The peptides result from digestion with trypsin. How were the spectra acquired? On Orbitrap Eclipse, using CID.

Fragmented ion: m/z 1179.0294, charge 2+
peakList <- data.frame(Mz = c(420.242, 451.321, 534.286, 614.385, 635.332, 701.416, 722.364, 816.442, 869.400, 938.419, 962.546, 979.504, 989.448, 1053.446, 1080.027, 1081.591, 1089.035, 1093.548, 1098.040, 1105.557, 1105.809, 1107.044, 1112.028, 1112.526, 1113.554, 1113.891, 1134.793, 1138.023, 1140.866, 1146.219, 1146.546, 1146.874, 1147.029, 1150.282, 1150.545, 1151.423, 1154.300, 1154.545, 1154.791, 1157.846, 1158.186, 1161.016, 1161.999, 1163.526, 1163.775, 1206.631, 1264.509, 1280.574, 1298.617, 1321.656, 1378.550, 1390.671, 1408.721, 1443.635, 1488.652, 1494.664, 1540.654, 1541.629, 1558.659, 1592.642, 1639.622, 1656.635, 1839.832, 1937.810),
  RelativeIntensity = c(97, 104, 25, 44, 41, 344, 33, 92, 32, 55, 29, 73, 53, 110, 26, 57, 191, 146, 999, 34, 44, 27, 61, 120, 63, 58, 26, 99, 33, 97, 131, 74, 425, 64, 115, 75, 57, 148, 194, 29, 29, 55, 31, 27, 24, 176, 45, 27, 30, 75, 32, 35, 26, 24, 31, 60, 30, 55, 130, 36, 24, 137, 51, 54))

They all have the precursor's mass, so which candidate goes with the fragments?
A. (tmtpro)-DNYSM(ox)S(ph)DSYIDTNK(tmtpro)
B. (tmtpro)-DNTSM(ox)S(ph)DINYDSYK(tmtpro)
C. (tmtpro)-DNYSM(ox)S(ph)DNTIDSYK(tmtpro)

The peptide is (tmtpro)-DNTSM(ox)S(ph)DINYDSYK(tmtpro) (B). Matches (b and y ions) = 4 for A, 20 for B and 9 for C.

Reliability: 0.99
Fragment assignments:
- 1147.029: prec-CH4SO^2
- 701.416: y3
- 1206.631: y7
- 1093.548: y6
- 1656.635: b11
- 1558.659: b11-H3PO4
- 1053.446: b7-H3PO4
- 451.321: y1
- 420.242: b1
- 816.442: y4
- 1151.423: b7
- 1321.656: y8
- 979.504: y5
- 938.419: b6-H3PO4
- 1541.629: b10
- 1937.810: y13
- 1839.832: y13-H3PO4
- 1264.509: b8
- 614.385: y2
- 635.332: b3
- 1592.642: b11-CH4SO
- 1390.671: y9-H3PO4
- 722.364: b4
- 869.400: b5
- 1378.550: b9
- 1488.652: y9
- 1280.574: b9-H3PO4
- 534.286: b2
- 1639.622: b11-NH3
- 1443.635: b10-H3PO4